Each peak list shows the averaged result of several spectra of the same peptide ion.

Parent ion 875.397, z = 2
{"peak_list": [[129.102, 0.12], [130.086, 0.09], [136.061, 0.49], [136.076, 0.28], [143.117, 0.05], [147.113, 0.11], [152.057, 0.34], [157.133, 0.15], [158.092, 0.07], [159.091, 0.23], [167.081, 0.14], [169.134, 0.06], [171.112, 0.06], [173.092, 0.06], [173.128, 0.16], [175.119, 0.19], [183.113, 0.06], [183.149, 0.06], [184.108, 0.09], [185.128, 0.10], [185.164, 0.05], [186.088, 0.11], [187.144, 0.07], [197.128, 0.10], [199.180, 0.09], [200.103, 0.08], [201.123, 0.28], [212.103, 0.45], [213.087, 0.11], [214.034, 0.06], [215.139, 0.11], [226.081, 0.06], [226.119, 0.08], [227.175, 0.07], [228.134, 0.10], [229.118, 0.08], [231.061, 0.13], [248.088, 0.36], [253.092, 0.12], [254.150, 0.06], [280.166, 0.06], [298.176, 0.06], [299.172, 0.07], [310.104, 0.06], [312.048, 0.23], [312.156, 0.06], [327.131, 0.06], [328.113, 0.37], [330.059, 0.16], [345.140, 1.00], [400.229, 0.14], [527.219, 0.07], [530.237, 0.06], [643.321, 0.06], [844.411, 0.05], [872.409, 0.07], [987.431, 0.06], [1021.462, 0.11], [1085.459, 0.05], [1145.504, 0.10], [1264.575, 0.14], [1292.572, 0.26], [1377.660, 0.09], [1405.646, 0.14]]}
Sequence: LGWSQYHDTGFIPN[Deamidated]N
Confidence: toss-up, 60%
Other candidates: LGWSQYHDTGFIPNN[Deamidated] (toss-up, 40%)
The fragments leave the site open.
Identified fragments (best match): 136.076: imm Y | 143.117: a2 | 159.091: imm W | 171.112: b2 | 231.061: y2-NH3 | 248.088: y2 | 327.131: y3-H2O | 328.113: y3-NH3 | 345.140: y3 | 844.411: a7 | 872.409: b7 | 987.431: b8 | 1145.504: b10 | 1264.575: a11 | 1292.572: b11 | 1377.660: a12 | 1405.646: b12

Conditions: Origin (species): Escherichia coli. Which fragmentation method? HCD.